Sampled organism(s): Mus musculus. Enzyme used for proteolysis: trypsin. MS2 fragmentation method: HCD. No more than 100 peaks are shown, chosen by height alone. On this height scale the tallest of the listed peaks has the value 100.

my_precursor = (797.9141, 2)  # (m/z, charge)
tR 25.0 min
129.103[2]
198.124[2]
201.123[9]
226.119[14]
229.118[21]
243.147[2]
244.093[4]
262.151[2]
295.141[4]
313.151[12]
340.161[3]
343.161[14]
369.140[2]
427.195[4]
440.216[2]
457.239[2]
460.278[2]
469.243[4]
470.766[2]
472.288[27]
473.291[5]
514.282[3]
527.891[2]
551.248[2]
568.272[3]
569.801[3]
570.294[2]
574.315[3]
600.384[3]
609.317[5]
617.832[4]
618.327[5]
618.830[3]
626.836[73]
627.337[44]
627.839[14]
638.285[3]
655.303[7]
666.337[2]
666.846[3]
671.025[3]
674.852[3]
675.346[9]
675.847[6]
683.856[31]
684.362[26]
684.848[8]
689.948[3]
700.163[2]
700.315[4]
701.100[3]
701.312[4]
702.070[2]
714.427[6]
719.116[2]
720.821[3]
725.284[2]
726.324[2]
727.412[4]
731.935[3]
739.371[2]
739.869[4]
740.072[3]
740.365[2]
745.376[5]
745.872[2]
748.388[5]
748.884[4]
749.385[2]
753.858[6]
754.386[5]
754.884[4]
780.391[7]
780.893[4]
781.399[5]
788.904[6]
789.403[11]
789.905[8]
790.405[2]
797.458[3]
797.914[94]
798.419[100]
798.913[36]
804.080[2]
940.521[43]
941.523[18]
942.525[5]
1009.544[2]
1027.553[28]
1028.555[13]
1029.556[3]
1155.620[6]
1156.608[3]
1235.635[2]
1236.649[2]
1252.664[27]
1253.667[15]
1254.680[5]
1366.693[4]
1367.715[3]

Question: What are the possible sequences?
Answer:
#1 VENPQSPENKPLRS [0.99]

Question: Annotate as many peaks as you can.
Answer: 262.15: y2+, 472.29: y4+, 600.38: y5+, 714.43: y6+, 940.52: y8+, 470.77: y8++, 1027.55: y9+, 514.28: y9++, 1155.62: y10+, 1252.66: y11+, 626.84: y11++, 683.86: y12++, 229.12: b2+, 343.16: b3+, 440.22: b4+, 568.27: b5+, 655.30: b6+, 1009.54: y9-H2O+, 569.80: y10-NH3++, 1235.64: y11-NH3+, 617.83: y11-H2O++, 618.33: y11-NH3++, 674.85: y12-H2O++, 675.35: y12-NH3++, 739.37: y13-H2O++, 739.87: y13-NH3++, 551.25: b5-NH3+, 638.29: b6-NH3+, 201.12: a2+, 788.90: prec-H2O++, 789.40: prec-NH3++, 797.91: prec++, 198.12: int. PQ-CO, 226.12: int. PQ, 243.15: int. NK, 244.09: int. EN, 295.14: int. PQS-H2O, 313.15: int. PQS, 340.16: int. NPQ, 427.20: int. NPQS, 469.24: int. PENK, 473.29: y4+ iso1, 618.83: y11-NH3++ iso1, 627.34: y11++ iso1, 627.84: y11++ iso2, 675.85: y12-NH3++ iso1, 684.36: y12++ iso1, 740.37: y13-NH3++ iso1, 789.91: prec-NH3++ iso1, 790.41: prec-NH3++ iso2, 798.42: prec++ iso1, 941.52: y8+ iso1, 942.53: y8+ iso2, 1028.56: y9+ iso1, 1029.56: y9+ iso2, 1236.65: y11-NH3+ iso1, 1253.67: y11+ iso1, 1254.68: y11+ iso2

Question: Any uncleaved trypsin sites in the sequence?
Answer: The number of missed sites is 1: after R13.